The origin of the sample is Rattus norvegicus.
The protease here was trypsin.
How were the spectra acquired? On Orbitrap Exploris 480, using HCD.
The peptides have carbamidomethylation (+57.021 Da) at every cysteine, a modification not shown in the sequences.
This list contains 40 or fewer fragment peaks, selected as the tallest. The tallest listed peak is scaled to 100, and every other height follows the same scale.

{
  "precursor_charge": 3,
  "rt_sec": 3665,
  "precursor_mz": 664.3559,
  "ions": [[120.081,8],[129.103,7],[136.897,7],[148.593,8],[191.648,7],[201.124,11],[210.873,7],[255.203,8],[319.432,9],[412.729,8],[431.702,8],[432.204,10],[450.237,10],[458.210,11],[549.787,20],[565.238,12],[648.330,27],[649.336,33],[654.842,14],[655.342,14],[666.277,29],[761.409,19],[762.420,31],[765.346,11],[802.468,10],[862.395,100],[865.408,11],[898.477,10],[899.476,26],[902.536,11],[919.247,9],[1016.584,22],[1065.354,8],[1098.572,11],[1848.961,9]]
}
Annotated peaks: {"565.238": "y4+", "666.277": "y5+ +T", "765.346": "y6+ +V", "862.395": "y7+ +P", "431.702": "y7++", "902.536": "b8+", "1016.584": "b9+ +N", "129.103": "y1-H2O+", "458.210": "PVTC internal", "120.081": "immonium F"}
Best match: LTKPTLFTNIPVTCEEK
Confidence in the match: 90%
Alternative assignments: nothing close
Modifications: only the fixed ones; Chemical formula: C89H147N21O28S; Monoisotopic mass: 1990.0445 Da; Backbone bonds with an ion: 6 of 16; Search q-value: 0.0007